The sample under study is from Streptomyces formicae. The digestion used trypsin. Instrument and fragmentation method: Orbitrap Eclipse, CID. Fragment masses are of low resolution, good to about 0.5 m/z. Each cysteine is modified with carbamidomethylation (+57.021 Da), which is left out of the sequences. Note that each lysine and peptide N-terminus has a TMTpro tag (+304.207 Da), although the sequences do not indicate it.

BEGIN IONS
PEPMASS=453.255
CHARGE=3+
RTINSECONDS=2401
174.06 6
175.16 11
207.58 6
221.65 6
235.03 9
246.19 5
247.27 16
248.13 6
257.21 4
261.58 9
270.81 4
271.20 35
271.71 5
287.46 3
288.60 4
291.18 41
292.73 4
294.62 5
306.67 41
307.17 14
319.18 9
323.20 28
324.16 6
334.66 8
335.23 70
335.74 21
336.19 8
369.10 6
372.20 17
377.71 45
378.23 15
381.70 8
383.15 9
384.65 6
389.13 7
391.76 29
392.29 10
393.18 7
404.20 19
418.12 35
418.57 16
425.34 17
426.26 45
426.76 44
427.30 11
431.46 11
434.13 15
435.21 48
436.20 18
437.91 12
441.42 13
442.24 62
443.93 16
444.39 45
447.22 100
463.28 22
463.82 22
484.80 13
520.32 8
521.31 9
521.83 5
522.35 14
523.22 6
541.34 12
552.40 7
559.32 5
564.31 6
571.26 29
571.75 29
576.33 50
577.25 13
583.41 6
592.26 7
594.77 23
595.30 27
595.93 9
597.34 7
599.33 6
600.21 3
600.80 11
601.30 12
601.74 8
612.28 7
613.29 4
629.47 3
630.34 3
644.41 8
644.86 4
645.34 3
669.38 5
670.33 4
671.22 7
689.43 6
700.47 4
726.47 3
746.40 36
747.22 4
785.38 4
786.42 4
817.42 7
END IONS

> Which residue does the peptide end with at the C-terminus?
Arginine, i.e. R.

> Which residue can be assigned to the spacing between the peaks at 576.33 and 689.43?
The difference is 113.10, which corresponds to leucine or isoleucine (L/I), residue mass 113.08.

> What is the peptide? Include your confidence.
HVAGIEGASGR
How sure: high

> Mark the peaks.
175.16: y1; 319.18: y3; 447.22: y5; 576.33: y6; 689.43: y7; 746.40: y8; 817.42: y9; 442.24: b1; 541.34: b2; 271.20: b2++; 612.28: b3; 306.67: b3++; 669.38: b4; 335.23: b4++; 391.76: b5++; 484.80: b7++; 520.32: b8++; 372.20: y4-H2O; 577.25: y6 isotope; 613.29: b3 isotope; 747.22: y8 isotope

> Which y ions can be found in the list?
y1, y3, y5, y6, y7, y8 and y9.

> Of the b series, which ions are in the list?
b1, b2, b3, b4, b5, b7 and b8.

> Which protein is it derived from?
UDP-glucose 6-dehydrogenase (KY5_3218c, A0A291Q9N8), residues 60 to 70.